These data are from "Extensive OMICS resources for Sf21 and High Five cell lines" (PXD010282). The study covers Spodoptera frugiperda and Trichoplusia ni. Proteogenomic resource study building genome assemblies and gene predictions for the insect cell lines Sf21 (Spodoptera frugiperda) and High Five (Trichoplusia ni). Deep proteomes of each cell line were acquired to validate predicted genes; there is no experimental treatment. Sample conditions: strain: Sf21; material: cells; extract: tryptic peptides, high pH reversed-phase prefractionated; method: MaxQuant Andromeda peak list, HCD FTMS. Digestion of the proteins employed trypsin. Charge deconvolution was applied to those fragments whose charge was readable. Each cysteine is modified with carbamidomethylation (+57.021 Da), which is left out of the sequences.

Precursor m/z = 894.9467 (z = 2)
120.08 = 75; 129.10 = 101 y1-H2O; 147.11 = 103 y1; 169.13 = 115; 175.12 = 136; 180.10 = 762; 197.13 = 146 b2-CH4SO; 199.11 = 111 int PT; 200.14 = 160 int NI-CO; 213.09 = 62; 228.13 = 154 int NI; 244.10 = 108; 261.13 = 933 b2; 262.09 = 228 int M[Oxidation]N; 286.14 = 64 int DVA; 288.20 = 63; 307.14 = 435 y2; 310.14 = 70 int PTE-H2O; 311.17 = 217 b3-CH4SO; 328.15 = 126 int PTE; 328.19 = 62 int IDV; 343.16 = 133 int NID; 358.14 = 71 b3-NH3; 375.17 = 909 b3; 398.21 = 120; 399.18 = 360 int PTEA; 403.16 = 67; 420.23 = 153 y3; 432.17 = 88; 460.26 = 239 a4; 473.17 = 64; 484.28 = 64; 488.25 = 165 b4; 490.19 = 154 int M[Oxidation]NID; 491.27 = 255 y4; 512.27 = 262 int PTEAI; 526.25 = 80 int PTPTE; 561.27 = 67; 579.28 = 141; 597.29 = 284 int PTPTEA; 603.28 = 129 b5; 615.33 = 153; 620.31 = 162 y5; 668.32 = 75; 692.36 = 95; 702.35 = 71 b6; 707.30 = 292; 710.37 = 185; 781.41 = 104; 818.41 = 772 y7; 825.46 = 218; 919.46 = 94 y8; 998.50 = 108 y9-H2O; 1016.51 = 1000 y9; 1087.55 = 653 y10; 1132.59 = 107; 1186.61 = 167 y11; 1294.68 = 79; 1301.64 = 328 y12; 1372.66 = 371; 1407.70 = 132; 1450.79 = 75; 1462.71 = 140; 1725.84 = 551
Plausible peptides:
1) LM[Oxidation]NIDVAPTPTEAICK, 99%
PTMs: oxidation on M2 | Calculated mass: 1787.8798 Da | Precursor mass error: -0.5 ppm | Share of listed intensity explained: 68% | Cleavages seen: 13 of 15 | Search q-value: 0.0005 | Observed mass: 1787.879 Da